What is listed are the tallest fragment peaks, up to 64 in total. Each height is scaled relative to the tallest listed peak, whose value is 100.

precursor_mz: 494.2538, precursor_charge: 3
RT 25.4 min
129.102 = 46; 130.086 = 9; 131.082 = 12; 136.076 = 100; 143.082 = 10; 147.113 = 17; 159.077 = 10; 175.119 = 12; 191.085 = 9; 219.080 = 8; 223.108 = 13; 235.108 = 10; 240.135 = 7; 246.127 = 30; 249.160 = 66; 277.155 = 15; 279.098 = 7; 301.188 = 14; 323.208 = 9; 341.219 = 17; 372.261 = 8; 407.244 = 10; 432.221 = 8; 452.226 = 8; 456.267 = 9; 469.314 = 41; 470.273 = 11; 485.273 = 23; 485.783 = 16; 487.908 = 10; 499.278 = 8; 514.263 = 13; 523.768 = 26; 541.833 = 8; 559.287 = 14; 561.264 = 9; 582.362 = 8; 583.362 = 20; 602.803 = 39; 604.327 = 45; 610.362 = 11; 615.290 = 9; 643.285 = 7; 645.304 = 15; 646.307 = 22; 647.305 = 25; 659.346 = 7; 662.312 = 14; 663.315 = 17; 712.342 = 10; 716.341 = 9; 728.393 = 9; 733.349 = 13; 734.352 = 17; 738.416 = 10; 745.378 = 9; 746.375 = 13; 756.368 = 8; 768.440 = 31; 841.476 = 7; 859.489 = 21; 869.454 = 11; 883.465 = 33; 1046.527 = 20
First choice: YLSAYDGQNPPKK
Confidence: secure
Modifications: none; Calculated monoisotopic mass: 1479.7358 Da; Mass error: +2.5 ppm; Bonds covered: 10 of 12; Measured neutral mass: 1479.740 Da
Ions assigned:
147.113	y1
372.261	y3
469.314	y4
583.362	y5
768.440	y7
883.465	y8
1046.527	y9
523.768	y9^2
559.287	y10^2
602.803	y11^2
659.346	y12^2
277.155	b2
129.102	y1-H2O
130.086	y1-NH3
249.160	a2
131.082	internal-SA-CO
159.077	internal-SA
235.108	internal-AY
279.098	internal-YD
323.208	internal-PPK
136.076	imm Y

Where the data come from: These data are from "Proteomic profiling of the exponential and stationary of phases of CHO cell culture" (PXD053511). Biological source: Cricetulus griseus. Recorded for this sample: strain: CHO-K1GS (non-antibody producing); material: cell pellet; medium: CD FortiCHO with 4 mM L-glutamine; treatment: cycloheximide before harvest; dose: 100 µg/ml for 5 min; time: 96 h (exponential phase). Enzymatic digestion was performed using trypsin. Spectra from Orbitrap Eclipse, fragmentation method HCD.